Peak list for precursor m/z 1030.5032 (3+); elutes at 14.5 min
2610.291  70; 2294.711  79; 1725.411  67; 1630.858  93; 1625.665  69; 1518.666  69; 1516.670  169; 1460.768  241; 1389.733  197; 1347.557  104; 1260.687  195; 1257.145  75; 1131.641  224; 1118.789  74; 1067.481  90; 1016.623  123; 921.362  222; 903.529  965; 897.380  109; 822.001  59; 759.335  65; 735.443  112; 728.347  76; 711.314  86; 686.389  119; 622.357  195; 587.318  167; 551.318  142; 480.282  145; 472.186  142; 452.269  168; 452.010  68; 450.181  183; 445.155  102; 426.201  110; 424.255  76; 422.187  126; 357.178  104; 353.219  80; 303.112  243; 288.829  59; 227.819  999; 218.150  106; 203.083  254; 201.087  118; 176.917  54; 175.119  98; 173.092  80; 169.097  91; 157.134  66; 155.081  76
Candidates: {"GMNFPGGEMPAAADLGIAEEDIPAIAAYVAK": "99%"}
PTMs: none | Elemental formula: C137H213N33O44S2 | Cleavages seen: 16 of 30 | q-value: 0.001 | Measured neutral mass: 3088.488 Da | Residues whose order the peaks leave open: G1-N3, P5-M9, P10-L15, P23-A24, Y28-V29, A30-K31
Assignments: 903.529 y9+, 303.112 b3+, 1460.768 y14+, 1131.641 y11+, 921.362 b9+, 1389.733 y13+, 622.357 y6+, 1260.687 y12+, 450.181 b4+, 1516.670 b16+, 452.269 y9++, 587.318 internal PAIAAY, 480.282 y4+, 551.318 y5+, 472.186 internal PGGEM, 422.187 a4+, 1016.623 y10+, 201.087 internal AE, 735.443 y7+, 426.201 internal PAAAD, 218.150 y2+, 357.178 internal ADLG, 445.155 internal AEED, 1630.858 y16+, 169.097 internal PA, 353.219 internal PAIA, 173.092 internal AE-CO, 424.255 internal PAIAA, 155.081 internal PG

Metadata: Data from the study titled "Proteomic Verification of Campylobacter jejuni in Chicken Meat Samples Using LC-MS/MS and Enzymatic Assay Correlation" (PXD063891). The sample comes from Campylobacter jejuni. The peptides come from proteins digested with trypsin. For these measurements the instrument was Orbitrap Exploris 240.